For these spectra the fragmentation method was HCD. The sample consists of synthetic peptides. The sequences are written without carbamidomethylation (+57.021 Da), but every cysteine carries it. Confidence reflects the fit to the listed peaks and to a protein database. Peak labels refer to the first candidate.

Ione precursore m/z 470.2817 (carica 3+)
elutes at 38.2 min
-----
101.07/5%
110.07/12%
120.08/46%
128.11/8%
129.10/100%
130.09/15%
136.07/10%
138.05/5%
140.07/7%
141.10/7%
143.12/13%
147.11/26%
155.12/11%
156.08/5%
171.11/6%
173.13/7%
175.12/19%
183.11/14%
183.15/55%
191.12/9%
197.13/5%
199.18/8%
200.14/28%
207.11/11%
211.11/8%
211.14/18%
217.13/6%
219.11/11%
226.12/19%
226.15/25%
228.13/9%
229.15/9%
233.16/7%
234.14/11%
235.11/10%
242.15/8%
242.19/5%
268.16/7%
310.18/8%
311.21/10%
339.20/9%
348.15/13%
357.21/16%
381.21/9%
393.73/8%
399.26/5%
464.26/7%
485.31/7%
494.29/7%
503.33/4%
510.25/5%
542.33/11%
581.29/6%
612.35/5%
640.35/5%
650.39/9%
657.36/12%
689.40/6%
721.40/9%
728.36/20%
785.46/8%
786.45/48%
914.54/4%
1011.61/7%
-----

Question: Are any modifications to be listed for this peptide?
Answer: No, there is none to report.

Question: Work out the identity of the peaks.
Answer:
147.11	y1+ +K
485.31	y4+ +PQI
542.33	y5+ +G
689.40	y6+ +F
786.45	y7+ +P
393.73	y7++
914.54	y8+ +K
228.13	b2+ +NL
129.10	y1-H2O+
130.09	y1-NH3+
242.19	y2-H2O+
211.11	b2-NH3+
381.21	b4-NH3+
200.14	a2+
268.16	internal GIP
339.20	internal PQI
101.07	immonium Q
120.08	immonium F

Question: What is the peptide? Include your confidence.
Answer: NLGIPKPFGPQIK, high

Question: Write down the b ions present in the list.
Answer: b2.

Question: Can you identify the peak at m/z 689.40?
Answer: The signal at m/z 689.40 corresponds to y6+, namely the last 6 residues (FGPQIK), charge 1+.

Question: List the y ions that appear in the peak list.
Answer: y1, y4, y5, y6, y7 and y8.

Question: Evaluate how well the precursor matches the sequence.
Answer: -0.4 ppm, based on a calculated m/z of 470.2819.